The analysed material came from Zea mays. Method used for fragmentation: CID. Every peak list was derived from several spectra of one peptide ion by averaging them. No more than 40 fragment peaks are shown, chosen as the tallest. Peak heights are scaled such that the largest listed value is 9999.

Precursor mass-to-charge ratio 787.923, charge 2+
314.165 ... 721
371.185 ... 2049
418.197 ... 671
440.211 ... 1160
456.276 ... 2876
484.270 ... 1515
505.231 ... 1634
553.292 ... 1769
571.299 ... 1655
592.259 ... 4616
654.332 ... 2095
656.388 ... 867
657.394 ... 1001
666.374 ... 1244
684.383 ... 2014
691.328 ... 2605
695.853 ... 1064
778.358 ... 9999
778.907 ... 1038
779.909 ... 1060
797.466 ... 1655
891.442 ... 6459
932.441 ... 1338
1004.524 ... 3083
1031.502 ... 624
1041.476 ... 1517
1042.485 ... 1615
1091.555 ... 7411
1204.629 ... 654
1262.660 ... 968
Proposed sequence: LAEGISLLSVSSENR [high, 99%]
Modifications: none
Elemental formula: C66H115N19O25
Explained intensity: 83%
Bonds covered: 11 of 14
Stretches of unproven order: L1-A2, E13-R15
Ions assigned:
314.165 b3
371.185 b4
418.197 y3
456.276 a5
484.270 b5
505.231 y4
553.292 b6-18
571.299 b6
592.259 y5
656.388 a7
666.374 b7-18
684.383 b7
691.328 y6
695.853 y13^2+
778.358 y7
778.907 prec-18^2+
797.466 b8
891.442 y8
1004.524 y9
1091.555 y10
1204.629 y11